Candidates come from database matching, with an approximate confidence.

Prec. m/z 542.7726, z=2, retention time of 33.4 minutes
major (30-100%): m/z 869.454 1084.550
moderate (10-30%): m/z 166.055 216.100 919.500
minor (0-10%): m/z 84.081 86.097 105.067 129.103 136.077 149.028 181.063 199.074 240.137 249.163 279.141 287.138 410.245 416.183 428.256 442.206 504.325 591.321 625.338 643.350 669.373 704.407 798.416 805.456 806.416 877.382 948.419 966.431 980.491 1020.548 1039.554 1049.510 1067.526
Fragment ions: y(1) +M[Oxidation] (166.055) | y(2) +I (279.141) | y(3) +Y (442.206) | y(5) +KV (669.373) | y(6) +E (798.416) | y(7) +A (869.454) | b(2) +SQ (216.100) | b(3) +A (287.138) | b(4) +E (416.183) | b(6) +KV (643.350) | b(7) +Y (806.416) | b(8) +I (919.500) | y(7)-CH4SO (805.456) | y(8)-NH3 (980.491) | b(2)-NH3 (199.074) | b(6)-H2O (625.338) | p (1084.550) | internal-AEKV (428.256) | internal-KVYI (504.325) | K-NH3 immonium (84.081) | L/I immonium (86.097) | Y immonium (136.077)
Putative IDs: {"SQAEKVYIM[Oxidation]": "99%"}
Calculated monoisotopic mass: 1083.5270 Da; Explained intensity: 84%; Bond coverage: 6 of 8; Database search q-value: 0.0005; Source protein: E3 ubiquitin-protein transferase MAEA (MAEA, Q7L5Y9)

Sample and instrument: The sample is from Homo sapiens. HLA-I complexes from SK-N-MC/HLA-A*02:01 cells were immunoprecipitated (bb7.2 then w6/32) and acid-eluted. Peptides were fractionated on monolithic C18 RP-HPLC into pools, then analysed label-free on an Orbitrap Fusion. Experimental condition: run type: fraction series; strain: SK-N-MC expressing HLA-A*02:01; material: cells; health: Ewing sarcoma; treatment: untreated; extract: HLA class I peptides (bb7.2 immunoprecipitation); fraction: 8. Take into account that no protease digestion was applied to these peptides. Spectra were acquired on Orbitrap Fusion.